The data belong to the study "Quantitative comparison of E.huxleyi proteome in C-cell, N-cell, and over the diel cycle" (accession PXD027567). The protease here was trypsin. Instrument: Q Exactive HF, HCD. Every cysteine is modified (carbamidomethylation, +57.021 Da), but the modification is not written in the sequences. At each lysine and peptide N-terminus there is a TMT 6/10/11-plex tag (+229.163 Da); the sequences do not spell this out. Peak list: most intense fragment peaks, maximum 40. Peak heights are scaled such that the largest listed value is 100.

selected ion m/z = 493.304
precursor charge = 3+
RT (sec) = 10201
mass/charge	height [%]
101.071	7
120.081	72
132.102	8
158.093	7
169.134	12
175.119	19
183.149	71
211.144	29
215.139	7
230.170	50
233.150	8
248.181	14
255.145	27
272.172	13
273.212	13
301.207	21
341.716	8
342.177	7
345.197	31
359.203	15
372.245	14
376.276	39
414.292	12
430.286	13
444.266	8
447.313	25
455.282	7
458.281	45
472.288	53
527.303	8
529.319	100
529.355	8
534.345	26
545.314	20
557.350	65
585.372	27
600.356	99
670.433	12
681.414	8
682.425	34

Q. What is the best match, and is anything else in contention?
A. ALDAPVPLISPR
Assignment confidence: 99%

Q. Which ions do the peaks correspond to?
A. 158.093 (y1-NH3), 175.119 (y1), 183.149 (internal PL-CO), 211.144 (internal PL), 230.170 (cleaved tag), 255.145 (y2-NH3), 272.172 (y2), 273.212 (a1), 301.207 (b1), 341.716 (y6²⁺), 342.177 (y3-NH3), 359.203 (y3), 414.292 (b2), 472.288 (y4), 529.319 (b3), 585.372 (y5), 600.356 (b4), 682.425 (y6)

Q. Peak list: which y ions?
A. y1, y2, y3, y4, y5 and y6.

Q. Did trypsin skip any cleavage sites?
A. Count: 0.